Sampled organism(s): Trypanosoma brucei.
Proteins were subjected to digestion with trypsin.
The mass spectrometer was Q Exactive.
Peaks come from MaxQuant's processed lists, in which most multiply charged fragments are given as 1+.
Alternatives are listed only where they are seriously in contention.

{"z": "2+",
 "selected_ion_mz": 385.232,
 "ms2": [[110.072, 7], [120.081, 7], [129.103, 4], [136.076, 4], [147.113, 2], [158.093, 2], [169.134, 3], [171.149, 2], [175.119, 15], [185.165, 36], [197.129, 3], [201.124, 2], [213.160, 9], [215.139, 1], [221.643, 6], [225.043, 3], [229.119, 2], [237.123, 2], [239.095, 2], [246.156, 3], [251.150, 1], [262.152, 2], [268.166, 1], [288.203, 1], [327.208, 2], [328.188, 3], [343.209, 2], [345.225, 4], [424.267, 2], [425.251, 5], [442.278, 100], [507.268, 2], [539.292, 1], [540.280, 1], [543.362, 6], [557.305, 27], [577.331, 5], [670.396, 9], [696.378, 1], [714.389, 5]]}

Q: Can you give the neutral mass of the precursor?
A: 768.449 Da, found by subtracting 1.00728 from the m/z and multiplying the difference by 2.

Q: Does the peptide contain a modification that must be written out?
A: No.

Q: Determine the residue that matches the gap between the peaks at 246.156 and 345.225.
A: Difference 99.069, in line with valine (V) (residue mass 99.068).

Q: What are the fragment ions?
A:
158.09,y1-NH3+
169.13,internal PV-CO
175.12,y1+
185.17,a2+
197.13,internal PV
201.12,internal LD-CO
213.16,b2+
221.64,y4++
229.12,internal LD
246.16,y2+
268.17,internal PVA
328.19,b3+
345.23,y3+
424.27,y4-H2O+
425.25,y4-NH3+
442.28,y4+
539.29,y5-H2O+
540.28,y5-NH3+
557.31,y5+
577.33,b6-H2O+
670.40,y6+

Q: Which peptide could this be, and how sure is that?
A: VLDPVAR
Confidence in the match: 99%

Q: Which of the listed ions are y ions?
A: y1, y2, y3, y4, y5 and y6.

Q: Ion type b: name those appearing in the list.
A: b2 and b3.